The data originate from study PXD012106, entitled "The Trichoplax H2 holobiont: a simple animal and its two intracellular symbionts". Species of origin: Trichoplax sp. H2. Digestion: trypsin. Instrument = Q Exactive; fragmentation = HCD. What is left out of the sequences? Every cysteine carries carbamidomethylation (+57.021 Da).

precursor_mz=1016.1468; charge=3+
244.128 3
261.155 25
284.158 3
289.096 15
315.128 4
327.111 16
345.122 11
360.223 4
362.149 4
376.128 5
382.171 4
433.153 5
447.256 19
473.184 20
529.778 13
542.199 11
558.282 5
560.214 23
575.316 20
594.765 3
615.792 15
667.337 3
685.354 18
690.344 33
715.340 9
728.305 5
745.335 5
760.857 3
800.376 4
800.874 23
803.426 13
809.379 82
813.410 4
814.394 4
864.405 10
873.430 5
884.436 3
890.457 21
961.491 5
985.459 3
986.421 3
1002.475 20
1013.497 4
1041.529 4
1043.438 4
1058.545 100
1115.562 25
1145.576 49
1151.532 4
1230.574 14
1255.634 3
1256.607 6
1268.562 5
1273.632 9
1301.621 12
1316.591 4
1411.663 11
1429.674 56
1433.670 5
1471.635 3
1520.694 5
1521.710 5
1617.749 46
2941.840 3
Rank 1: ISTDEAQKEIDAQPSCQSPASIDQSVNK (prob. 0.99)
PTMs: only the fixed ones
Molecular formula: C124H204N36O51S
Monoisotopic mass: 3045.4197 Da
Intensity explained: 91%
Backbone bonds with an ion: 20 of 27
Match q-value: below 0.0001
From protein: Inorganic pyrophosphatase (TRIADDRAFT_63891, B3RW07)
Peak identities:
- y10, 1058.55
- y15^2+, 809.38
- b13, 1429.67
- y11, 1145.58
- y15, 1617.75
- y6, 690.34
- b10, 1115.56
- y2, 261.16
- y15-NH3^2+, 800.87
- internal-PSCQS, 560.21
- y8, 890.46
- b9, 1002.48
- internal-QPSC, 473.18
- y5, 575.32
- y4, 447.26
- internal-PSC-H2O, 327.11
- b11^2+, 615.79
- internal-CQ, 289.10
- b11, 1230.57
- y10^2+, 529.78
- y7, 803.43
- b12, 1301.62
- internal-PSC, 345.12
- b13-H2O, 1411.66
- y16-H2O^2+, 864.41
- y12, 1273.63
- b13^2+, 715.34
- y12-NH3, 1256.61
- internal-SCQ, 376.13
- y9, 961.49
- y14 M+1, 1521.71
- b7, 745.34
- y14, 1520.69
- b8, 873.43
- internal-STDE, 433.15
- b10^2+, 558.28
- b7-NH3, 728.31
- y13, 1433.67
- internal-DAQ, 315.13
- y15-H2O^2+, 800.38
- y10-NH3, 1041.53
- y3, 360.22
- b18-NH3^2+, 986.42
- y14^2+, 760.86
- y12-H2O, 1255.63
- y2-NH3, 244.13
- b9-NH3, 985.46
- b3-H2O, 284.16